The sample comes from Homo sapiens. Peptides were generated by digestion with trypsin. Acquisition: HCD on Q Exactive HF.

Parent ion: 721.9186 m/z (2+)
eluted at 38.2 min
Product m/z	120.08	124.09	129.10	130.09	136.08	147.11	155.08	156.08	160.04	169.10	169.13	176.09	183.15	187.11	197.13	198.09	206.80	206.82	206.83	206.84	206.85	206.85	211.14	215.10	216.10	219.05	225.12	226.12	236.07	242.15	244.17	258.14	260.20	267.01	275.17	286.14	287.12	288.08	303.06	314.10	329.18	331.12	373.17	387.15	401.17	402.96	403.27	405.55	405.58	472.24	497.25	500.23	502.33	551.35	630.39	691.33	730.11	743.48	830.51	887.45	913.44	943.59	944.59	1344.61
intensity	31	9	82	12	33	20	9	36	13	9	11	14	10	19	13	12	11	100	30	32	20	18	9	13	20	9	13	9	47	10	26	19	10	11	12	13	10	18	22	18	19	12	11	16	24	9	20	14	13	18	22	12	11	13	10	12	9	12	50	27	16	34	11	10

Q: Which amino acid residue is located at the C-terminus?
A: Lysine [K].

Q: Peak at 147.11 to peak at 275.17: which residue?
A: The step is 128.06; glutamine (Q) has residue mass 128.06 and matches it.

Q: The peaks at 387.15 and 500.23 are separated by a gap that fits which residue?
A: Difference 113.08, in line with leucine or isoleucine (L/I) (residue mass 113.08).

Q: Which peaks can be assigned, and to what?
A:
129.10  y1-H2O
130.09  y1-NH3
147.11  y1
187.11  a2
215.10  b2
258.14  y2-NH3
275.17  y2
286.14  internal DGL
288.08  internal DDG
329.18  internal SLQ
387.15  b4
401.17  internal DDGL
403.27  y3
472.24  a5
500.23  b5
502.33  y4
630.39  y5
743.48  y6
830.51  y7
943.59  y8

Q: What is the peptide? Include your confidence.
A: VDDGLISLQVKQK - 99%

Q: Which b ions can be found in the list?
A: b2, b4 and b5.

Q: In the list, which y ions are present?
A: y1, y2, y3, y4, y5, y6, y7 and y8.